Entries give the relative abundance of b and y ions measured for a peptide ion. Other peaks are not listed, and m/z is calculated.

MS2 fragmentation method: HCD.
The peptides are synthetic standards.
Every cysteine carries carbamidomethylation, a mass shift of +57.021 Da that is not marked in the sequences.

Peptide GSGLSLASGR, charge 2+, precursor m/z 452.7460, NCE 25
145.061=5 b2+
175.119=1 y1+
202.082=7 b3+
232.140=3 y2+
295.666=2 y6++
315.166=10 b4+
319.172=13 y3+
352.208=2 y7++
380.719=1 y8++
390.210=37 y4+
402.198=5 b5+
424.235=2 y9++
503.294=28 y5+
515.282=2 b6+
586.320=1 b7+
590.326=100 y6+
703.410=5 y7+
760.431=14 y8+

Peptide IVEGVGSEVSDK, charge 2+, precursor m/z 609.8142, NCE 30
147.113=20 y1+
213.160=78 b2+
342.202=12 b3+
349.172=20 y3+
448.240=11 y4+
498.292=4 b5+
503.738=3 y10++
553.272=8 y11++
577.283=13 y5+
664.315=15 y6+
721.336=68 y7+
771.388=3 b8+
820.405=13 y8+
877.426=53 y9+
1006.469=100 y10+
1105.537=13 y11+

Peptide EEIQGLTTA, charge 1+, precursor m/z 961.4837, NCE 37
191.103=9 y2+
259.092=100 b2+
292.150=3 y3+
372.177=16 b3+
500.235=1 b4+
557.257=14 b5+
670.341=1 b6+

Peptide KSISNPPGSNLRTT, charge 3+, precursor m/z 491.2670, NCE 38
120.066=6 y1+
216.134=5 b2+
221.113=4 y2+
265.650=1 b5++
314.177=1 b6++
329.218=11 b3+
346.190=1 y6++
377.214=16 y3+
416.250=13 b4+
423.227=41 y8++
471.754=40 y9++
490.298=20 y4+
530.293=59 b5+
548.293=1 b11++
604.341=24 y5+
626.344=2 b12++
627.346=11 b6+
672.349=1 y13++
691.373=22 y6+
748.395=76 y7+
781.420=2 b8+
845.448=100 y8+
868.452=1 b9+
942.500=4 y9+
982.495=1 b10+

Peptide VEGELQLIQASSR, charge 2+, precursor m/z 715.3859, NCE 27
175.119=4 y1+
229.118=50 b2+
262.151=11 y2+
286.140=18 b3+
349.183=20 y3+
415.182=30 b4+
420.220=36 y4+
451.756=3 y8++
508.298=8 y9++
528.266=16 b5+
548.279=88 y5+
601.330=5 y11++
656.325=19 b6+
661.363=90 y6+
665.852=9 y12++
769.409=26 b7+
774.447=96 y7+
882.493=13 b8+
902.505=100 y8+
1010.552=5 b9+
1015.589=63 y9+
1081.589=3 b10+
1144.632=7 y10+
1201.654=57 y11+
1330.696=4 y12+

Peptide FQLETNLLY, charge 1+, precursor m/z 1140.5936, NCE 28
276.134=54 b2+
295.165=4 y2+
389.218=35 b3+
408.249=2 y3+
518.261=27 b4+
619.309=15 b5+
623.340=4 y5+
733.352=30 b6+
846.436=100 b7+
865.467=3 y7+
959.520=25 b8+

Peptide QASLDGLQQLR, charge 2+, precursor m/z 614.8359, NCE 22
175.119=34 y1+
200.103=55 b2+
287.135=14 b3+
288.203=26 y2+
400.219=9 b4+
415.230=4 y7++
416.262=42 y3+
471.772=12 y8++
515.246=10 b5+
515.288=11 y9++
544.320=74 y4+
550.807=4 y10++
572.267=2 b6+
657.404=17 y5+
685.352=5 b7+
714.426=100 y6+
813.410=4 b8+
829.453=88 y7+
941.469=2 b9+
942.537=19 y8+
1029.569=57 y9+
1054.553=3 b10+
1100.606=7 y10+

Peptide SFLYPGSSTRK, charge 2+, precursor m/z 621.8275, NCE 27
147.113=1 y1+
235.108=25 b2+
348.192=47 b3+
366.704=16 y7++
448.235=18 y8++
491.294=1 y4+
504.777=6 y9++
511.255=7 b4+
578.311=2 y10++
578.326=2 y5+
635.347=5 y6+
732.400=100 y7+
895.463=17 y8+
1008.547=8 y9+
1096.542=1 b10+

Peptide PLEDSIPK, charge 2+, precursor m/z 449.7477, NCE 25
147.113=13 y1+
211.144=40 b2+
244.166=87 y2+
340.187=12 b3+
444.282=12 y4+
455.214=24 b4+
542.246=16 b5+
559.309=16 y5+
655.330=11 b6+
688.351=100 y6+
752.383=5 b7+
801.435=55 y7+

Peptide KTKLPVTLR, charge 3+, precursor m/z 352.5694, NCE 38
175.119=85 y1+
230.150=28 b2+
284.694=2 b5++
288.203=20 y2+
293.190=5 y5++
358.245=5 b3+
389.251=100 y3+
471.329=3 b4+
488.319=51 y4+
585.372=64 y5+
698.456=12 y6+